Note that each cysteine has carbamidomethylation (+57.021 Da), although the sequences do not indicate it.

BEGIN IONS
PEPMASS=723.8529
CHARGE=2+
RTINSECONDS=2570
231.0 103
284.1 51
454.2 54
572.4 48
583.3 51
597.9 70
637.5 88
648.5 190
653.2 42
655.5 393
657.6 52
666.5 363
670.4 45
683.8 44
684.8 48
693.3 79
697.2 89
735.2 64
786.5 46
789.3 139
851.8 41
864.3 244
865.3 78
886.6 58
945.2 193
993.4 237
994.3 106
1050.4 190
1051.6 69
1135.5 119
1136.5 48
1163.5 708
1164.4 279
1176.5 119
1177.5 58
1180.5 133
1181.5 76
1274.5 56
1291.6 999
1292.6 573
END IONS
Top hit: DAARSAYEEGLKH
Estimated probability: 99%
Mods: none; Chemical formula: C61H95N19O22; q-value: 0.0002; Taxon: Schizosaccharomyces pombe
Explained peaks: 1291.6 [b12+] | 1163.5 [b11+] | 1292.6 [b12+ isotope] | 666.5 [y12++] | 1164.4 [b11+ isotope] | 864.3 [b8+] | 993.4 [b9+] | 1050.4 [b10+] | 1135.5 [a11+] | 994.3 [b9+ isotope] | 637.5 [b12-H2O++] | 865.3 [b8+ isotope] | 735.2 [b7+] | 1274.5 [b12-NH3+] | 454.2 [y4+] | 284.1 [y2+] | 583.3 [y5+] | 572.4 [b6+]

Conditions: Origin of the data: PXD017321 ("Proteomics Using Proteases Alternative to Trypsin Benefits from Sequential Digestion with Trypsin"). The sample was prepared from Schizosaccharomyces pombe OY26. Sample conditions: strain: oy26; material: whole cell lysate; extract: in-gel digest with AspN. Peptides were produced with Asp-N as the protease. The spectra come from LTQ Orbitrap Elite, and fragmentation was by CID. The fragment scans are low resolution (about ±0.5 m/z).